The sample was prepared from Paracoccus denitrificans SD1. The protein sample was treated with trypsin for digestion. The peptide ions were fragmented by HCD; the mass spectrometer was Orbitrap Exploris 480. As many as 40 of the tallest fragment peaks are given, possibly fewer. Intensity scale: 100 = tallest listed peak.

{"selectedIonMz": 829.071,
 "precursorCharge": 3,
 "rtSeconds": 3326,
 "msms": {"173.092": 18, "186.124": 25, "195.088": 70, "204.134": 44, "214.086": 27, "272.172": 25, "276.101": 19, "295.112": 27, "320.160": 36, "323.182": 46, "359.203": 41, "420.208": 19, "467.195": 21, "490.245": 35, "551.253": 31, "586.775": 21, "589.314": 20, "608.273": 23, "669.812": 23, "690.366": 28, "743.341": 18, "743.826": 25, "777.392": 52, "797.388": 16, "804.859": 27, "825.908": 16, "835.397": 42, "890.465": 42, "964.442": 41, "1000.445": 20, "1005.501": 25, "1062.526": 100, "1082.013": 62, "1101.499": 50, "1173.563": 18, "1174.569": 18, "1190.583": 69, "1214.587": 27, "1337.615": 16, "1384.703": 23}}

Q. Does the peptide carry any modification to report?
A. Nope.

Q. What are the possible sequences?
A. {"HGKPDTQNFFVLHEGAVGMTDGK": 0.99}

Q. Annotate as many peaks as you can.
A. {"186.124": "y(2)-H2O", "195.088": "b(2)", "204.134": "y(2)", "323.182": "b(3)", "420.208": "y(4)", "551.253": "y(5)", "586.775": "b(10) 2+", "608.273": "y(6)", "825.908": "b(14) 2+", "835.397": "y(9)", "964.442": "y(10)", "1082.013": "y(20) 2+", "1101.499": "y(11)", "1174.569": "y(22) 2+", "1214.587": "y(12)", "1384.703": "b(12)"}